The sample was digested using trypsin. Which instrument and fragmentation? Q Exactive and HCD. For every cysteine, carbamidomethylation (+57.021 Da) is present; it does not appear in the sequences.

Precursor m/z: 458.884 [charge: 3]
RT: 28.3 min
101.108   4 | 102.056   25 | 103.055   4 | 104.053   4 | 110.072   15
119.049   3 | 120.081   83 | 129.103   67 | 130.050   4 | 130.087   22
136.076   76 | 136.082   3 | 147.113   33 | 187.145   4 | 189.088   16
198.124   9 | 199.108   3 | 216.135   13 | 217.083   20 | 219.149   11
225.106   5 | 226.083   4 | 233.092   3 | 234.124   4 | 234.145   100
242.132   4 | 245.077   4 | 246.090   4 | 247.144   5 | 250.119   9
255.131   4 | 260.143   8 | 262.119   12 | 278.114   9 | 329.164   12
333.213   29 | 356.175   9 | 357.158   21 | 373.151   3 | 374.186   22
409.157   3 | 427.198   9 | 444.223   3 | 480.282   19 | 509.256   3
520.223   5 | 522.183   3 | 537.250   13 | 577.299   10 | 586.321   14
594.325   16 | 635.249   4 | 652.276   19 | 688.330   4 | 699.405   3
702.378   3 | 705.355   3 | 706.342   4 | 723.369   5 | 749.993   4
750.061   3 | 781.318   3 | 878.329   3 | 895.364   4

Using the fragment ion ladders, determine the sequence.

The 3+ precursor at m/z 458.884 corresponds to a neutral mass of 1373.630 Da.

From a start of water plus a proton (19.018), the y ions read from the C-terminal end:
y1 147.113: +128.095 = K
y2 234.145: +87.032 = S
y3 333.213: +99.068 = V
y4 480.282: +147.069 = F
y5 594.325: +114.043 = N
y6 723.369: +129.044 = E
What is left from the last y ion to MH+: 651.27 = a gap, not read here

b series, read from the N-terminus, starting from a proton (1.007):
b2 260.143: +259.136 = a mass that would fit K + M
b3 374.186: +114.043 = N
b4 537.250: +163.064 = Y
b5 652.276: +115.026 = D
b6 781.318: +129.042 = E
b7 895.364: +114.046 = N

The steps fix (259.136 Da)NYDENFVSK, where a mass stands for residues that they leave open.

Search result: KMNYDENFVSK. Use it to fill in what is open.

Gap 259.136 -> KM (259.135)
The whole peptide comes to 1373.629 Da, against 1373.630 measured.

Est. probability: 0.99
Annotation: 234.145 -> y2 | 120.081 -> immonium F | 136.076 -> immonium Y | 129.103 -> y1-H2O | 147.113 -> y1 | 333.213 -> y3 | 102.056 -> immonium E | 130.087 -> y1-NH3 | 374.186 -> b3 | 357.158 -> b3-NH3 | 217.083 -> DE-CO internal | 652.276 -> b5 | 480.282 -> y4 | 594.325 -> y5 | 537.250 -> b4 | 216.135 -> y2-H2O | 262.119 -> NF internal | 219.149 -> FV-CO internal | 577.299 -> y5-NH3 | 356.175 -> b3-H2O | 278.114 -> NY internal | 250.119 -> NY-CO internal | 260.143 -> b2 | 520.223 -> b4-NH3 | 247.144 -> FV internal | 723.369 -> y6 | 234.124 -> NF-CO internal | 104.053 -> immonium M | 246.090 -> MN internal | 101.108 -> a1 | 245.077 -> DE internal | 895.364 -> b7 | 242.132 -> b2-H2O | 635.249 -> b5-NH3 | 706.342 -> y6-NH3 | 705.355 -> y6-H2O | 409.157 -> MNY internal | 878.329 -> b7-NH3 | 509.256 -> a4 | 522.183 -> NYDE internal | 781.318 -> b6